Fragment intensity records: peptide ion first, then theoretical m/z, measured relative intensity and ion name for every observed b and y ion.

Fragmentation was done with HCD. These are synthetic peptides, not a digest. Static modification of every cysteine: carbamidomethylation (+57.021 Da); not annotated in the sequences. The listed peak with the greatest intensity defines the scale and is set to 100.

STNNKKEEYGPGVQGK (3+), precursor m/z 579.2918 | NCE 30
147.113;37.1 [y1], 189.087;41.9 [b2], 204.134;50.7 [y2], 293.171;57.7 [y6 2+], 321.682;20.3 [y7 2+],
332.193;21.8 [y3], 466.228;20.8 [b8 2+], 547.759;44.3 [b9 2+], 576.270;39.3 [b10 2+], 585.336;100.0 [y6],
642.357;90.5 [y7], 702.841;24.4 [b13 2+], 766.871;21.7 [b14 2+], 774.394;99.0 [y14 2+], 805.420;41.8 [y8]

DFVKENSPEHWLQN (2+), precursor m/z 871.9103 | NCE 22
133.061;2.8 [y1], 261.119;24.0 [y2], 263.103;14.2 [b2], 362.171;11.3 [b3], 374.203;10.1 [y3],
459.222;2.2 [b8 2+], 560.283;9.8 [y4], 592.273;3.8 [b10 2+], 619.309;6.9 [b5], 685.312;13.5 [b11 2+],
691.328;18.5 [y11 2+], 697.342;8.3 [y5], 733.352;8.6 [b6], 740.863;11.7 [y12 2+], 741.854;15.4 [b12 2+],
805.884;100.0 [b13 2+], 814.397;23.1 [y13 2+], 820.384;13.6 [b7], 923.437;19.6 [y7], 1010.469;7.8 [y8],
1046.479;4.0 [b9], 1124.512;6.4 [y9], 1183.538;9.3 [b10], 1253.555;6.5 [y10], 1369.617;5.4 [b11],
1482.701;5.4 [b12]

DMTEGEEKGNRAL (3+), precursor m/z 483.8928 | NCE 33
132.102;13.7 [y1], 203.139;1.3 [y2], 247.075;10.6 [b2], 329.703;5.0 [y6 2+], 348.122;2.2 [b3],
359.240;1.1 [y3], 394.225;5.9 [y7 2+], 458.746;2.4 [y8 2+], 473.283;2.5 [y4], 487.257;46.1 [y9 2+],
530.305;30.2 [y5], 551.778;27.3 [y10 2+], 602.302;100.0 [y11 2+], 658.399;10.4 [y6], 667.822;2.0 [y12 2+],
787.442;7.8 [y7], 916.485;1.4 [y8], 973.506;7.0 [y9]

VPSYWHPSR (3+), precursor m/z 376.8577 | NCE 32
175.119;27.0 [y1], 180.106;11.4 [y3 2+], 197.128;6.5 [b2], 248.635;14.6 [y4 2+], 262.151;8.8 [y2],
341.675;17.1 [y5 2+], 359.204;100.0 [y3], 423.206;8.1 [y6 2+], 466.722;30.3 [y7 2+], 496.263;50.4 [y4],
515.249;9.1 [y8 2+], 682.342;36.9 [y5], 845.405;15.5 [y6], 932.437;20.6 [y7]

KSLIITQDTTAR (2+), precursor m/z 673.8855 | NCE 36
175.119;38.5 [y1], 216.134;9.0 [b2], 246.156;2.6 [y2], 329.218;12.8 [b3], 347.204;2.6 [y3],
442.302;10.2 [b4], 448.251;38.4 [y4], 555.386;2.4 [b5], 563.278;8.5 [y5], 691.337;13.0 [y6],
792.385;78.4 [y7], 905.469;100.0 [y8], 1018.553;51.0 [y9], 1131.637;23.4 [y10], 1218.669;39.5 [y11]

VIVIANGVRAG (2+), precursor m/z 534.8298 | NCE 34
147.076;0.4 [y2], 213.160;100.0 [b2], 303.178;4.8 [y3], 312.228;30.8 [b3], 379.219;0.7 [y8 2+],
402.246;2.3 [y4], 425.312;2.2 [b4], 428.754;0.8 [y9 2+], 459.267;12.2 [y5], 573.310;30.6 [y6],
644.347;81.2 [y7], 757.432;70.1 [y8], 856.500;88.1 [y9], 969.584;4.3 [y10]

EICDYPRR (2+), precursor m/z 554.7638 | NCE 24
175.119;13.1 [y1], 243.134;6.4 [b2], 296.172;100.0 [y4 2+], 353.685;1.8 [y5 2+], 403.165;2.5 [b3],
428.273;5.5 [y3], 433.701;13.5 [y6 2+], 490.243;30.6 [y7 2+], 518.192;43.2 [b4], 591.336;91.5 [y4],
681.255;1.4 [b5], 706.363;2.6 [y5], 866.394;3.8 [y6], 934.409;9.3 [b7]

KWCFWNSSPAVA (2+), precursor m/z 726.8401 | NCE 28
189.123;59.5 [y2], 260.160;2.1 [y3], 315.182;7.6 [b2], 357.213;74.7 [y4], 444.245;5.7 [y5],
461.705;9.8 [b6 2+], 475.212;15.8 [b3], 505.221;9.7 [b7 2+], 548.737;5.9 [b8 2+], 597.263;8.8 [b9 2+],
622.281;23.6 [b4], 632.782;8.4 [b10 2+], 808.360;21.0 [b5], 922.403;19.1 [b6], 1009.435;15.1 [b7],
1096.467;84.6 [b8], 1264.557;100.0 [b10]

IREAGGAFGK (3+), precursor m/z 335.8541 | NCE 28
147.113;28.8 [y1], 176.105;9.0 [y3 2+], 200.121;9.7 [b3 2+], 204.134;99.7 [y2], 211.624;8.0 [y4 2+],
235.640;1.4 [b4 2+], 240.134;2.9 [y5 2+], 264.150;2.1 [b5 2+], 268.645;1.1 [y6 2+], 270.192;18.7 [b2],
292.661;1.1 [b6 2+], 351.203;100.0 [y3], 399.235;48.4 [b3], 422.240;26.0 [y4], 446.735;33.1 [y9 2+],
470.272;16.4 [b4], 479.261;29.0 [y5], 527.294;25.1 [b5], 536.283;33.1 [y6], 584.315;71.6 [b6],
607.320;2.5 [y7], 655.352;17.5 [b7]

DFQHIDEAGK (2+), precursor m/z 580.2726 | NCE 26
147.113;17.2 [y1], 204.134;33.3 [y2], 263.103;25.4 [b2], 275.171;36.8 [y3], 385.196;21.1 [y7 2+],
391.161;15.8 [b3], 404.214;28.9 [y4], 443.190;1.6 [b7 2+], 449.225;34.9 [y8 2+], 478.709;1.3 [b8 2+],
507.220;0.7 [b9 2+], 519.241;44.5 [y5], 522.759;63.2 [y9 2+], 528.220;34.1 [b4], 632.325;54.3 [y6],
641.304;25.3 [b5], 756.331;25.9 [b6], 769.384;100.0 [y7], 885.374;24.8 [b7], 897.442;15.7 [y8],
956.411;16.6 [b8], 1013.432;14.0 [b9]

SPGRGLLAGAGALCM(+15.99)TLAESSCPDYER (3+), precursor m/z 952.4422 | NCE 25
175.119;16.9 [y1], 304.162;13.0 [y2], 467.225;16.1 [y3], 469.264;9.3 [b11 2+], 504.783;18.5 [b12 2+],
561.325;10.8 [b13 2+], 568.320;11.7 [b6], 641.340;13.9 [b14 2+], 679.305;79.9 [y5], 681.404;15.2 [b7],
714.309;5.5 [y12 2+], 714.858;11.3 [b15 2+], 752.441;34.2 [b8], 765.382;41.1 [b16 2+], 787.827;6.6 [y13 2+],
821.924;34.1 [b17 2+], 839.335;40.3 [y6], 857.442;32.3 [b18 2+], 867.842;7.2 [y14 2+], 880.500;26.4 [b10],
921.964;30.9 [b19 2+], 926.367;45.9 [y7], 937.521;10.4 [b11], 965.480;18.2 [b20 2+], 1008.559;33.5 [b12],
1008.996;6.8 [b21 2+], 1013.399;78.8 [y8], 1089.011;8.5 [b22 2+], 1121.643;37.8 [b13], 1142.442;79.7 [y9],
1213.479;100.0 [y10], 1281.673;12.7 [b14], 1326.563;26.4 [y11], 1427.611;20.0 [y12], 1529.756;6.2 [b16],
1574.646;9.5 [y13]

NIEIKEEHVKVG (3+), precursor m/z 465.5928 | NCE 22
175.108;1.7 [y2], 228.134;21.7 [b2], 270.169;2.3 [y5 2+], 303.203;2.8 [y3], 334.690;5.8 [y6 2+],
357.177;4.0 [b3], 364.203;0.2 [b6 2+], 399.211;2.0 [y7 2+], 402.271;2.2 [y4], 428.724;0.5 [b7 2+],
463.259;6.6 [y8 2+], 470.261;0.7 [b4], 519.801;18.2 [y9 2+], 539.330;1.4 [y5], 584.322;100.0 [y10 2+],
598.356;0.2 [b5], 610.835;1.5 [b10 2+], 640.864;6.6 [y11 2+], 660.370;0.4 [b11 2+], 668.373;0.5 [y6],
727.398;1.7 [b6], 797.415;0.8 [y7], 856.441;0.4 [b7], 925.510;0.5 [y8]